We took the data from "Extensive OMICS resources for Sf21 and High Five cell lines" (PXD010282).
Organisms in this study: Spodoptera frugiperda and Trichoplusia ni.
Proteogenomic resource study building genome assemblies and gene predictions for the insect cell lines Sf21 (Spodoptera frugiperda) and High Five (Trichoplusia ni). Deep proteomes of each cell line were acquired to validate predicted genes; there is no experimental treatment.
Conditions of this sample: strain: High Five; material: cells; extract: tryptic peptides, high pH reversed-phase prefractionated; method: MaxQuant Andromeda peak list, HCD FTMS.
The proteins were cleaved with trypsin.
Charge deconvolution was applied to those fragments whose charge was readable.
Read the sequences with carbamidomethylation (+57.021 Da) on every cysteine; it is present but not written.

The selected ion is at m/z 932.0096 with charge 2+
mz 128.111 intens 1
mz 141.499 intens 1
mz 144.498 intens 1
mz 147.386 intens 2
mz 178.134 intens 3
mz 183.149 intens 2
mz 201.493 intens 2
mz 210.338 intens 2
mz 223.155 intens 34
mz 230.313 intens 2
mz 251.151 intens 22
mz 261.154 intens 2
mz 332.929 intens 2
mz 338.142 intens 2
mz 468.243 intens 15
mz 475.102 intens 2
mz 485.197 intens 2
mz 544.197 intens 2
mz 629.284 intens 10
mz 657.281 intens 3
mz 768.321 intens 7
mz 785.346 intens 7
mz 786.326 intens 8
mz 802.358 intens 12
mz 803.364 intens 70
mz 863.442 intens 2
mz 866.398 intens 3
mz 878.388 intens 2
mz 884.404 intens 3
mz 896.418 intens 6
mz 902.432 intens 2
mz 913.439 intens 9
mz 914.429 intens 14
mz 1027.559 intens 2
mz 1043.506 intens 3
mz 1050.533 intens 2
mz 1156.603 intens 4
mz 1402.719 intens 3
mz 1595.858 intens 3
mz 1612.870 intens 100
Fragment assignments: 261.154 is y2; 1027.559 is y9; 1156.603 is y10; 1402.719 is y12; 1612.870 is y14; 251.151 is b2; 1595.858 is y14-17; 223.155 is a2
Likeliest peptide: HIPIFVEGRDEPVINK (probable, 90%)
Modified residues: none | Formula: C85H135N23O24 | Monoisotopic mass: 1862.0050 Da | Error: -0.2 ppm | Share of listed intensity explained: 45% | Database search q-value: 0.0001 | Observed mass: 1862.005 Da